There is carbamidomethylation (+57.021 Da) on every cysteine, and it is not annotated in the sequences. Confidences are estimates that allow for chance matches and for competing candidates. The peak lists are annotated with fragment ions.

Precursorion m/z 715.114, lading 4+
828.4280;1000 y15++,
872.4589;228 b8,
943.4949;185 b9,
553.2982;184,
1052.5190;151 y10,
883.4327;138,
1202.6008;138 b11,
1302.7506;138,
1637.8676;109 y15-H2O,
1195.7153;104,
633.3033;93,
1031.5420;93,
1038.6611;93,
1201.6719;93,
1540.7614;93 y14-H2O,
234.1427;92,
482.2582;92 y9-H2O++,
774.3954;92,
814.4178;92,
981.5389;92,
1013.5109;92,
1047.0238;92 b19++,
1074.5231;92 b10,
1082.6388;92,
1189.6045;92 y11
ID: ELRGSITDAMQPQQLHASEVLSSGFR
Match confidence: high
Modifications: none
Elemental formula: C121H197N37O41S
Share of listed intensity explained: 60%
Protein match: von Willebrand factor A domain-containing protein 1 (Vwa1, Q8R2Z5)
Location: 204-229
Organism: Mus musculus
Neutral mass: 2856.427 Da

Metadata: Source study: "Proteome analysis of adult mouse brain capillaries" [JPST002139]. Sample organism: Mus musculus. The study sets up a method to isolate brain capillaries from a single mouse brain for proteomic analysis of the blood-brain barrier. This deposit holds the adult mouse data: brain capillary fractions and whole brain lysates, later compared with neonatal capillary fractions. Sample details: time: adult. The digest was prepared with trypsin. The instrument in this experiment was TripleTOF 5600.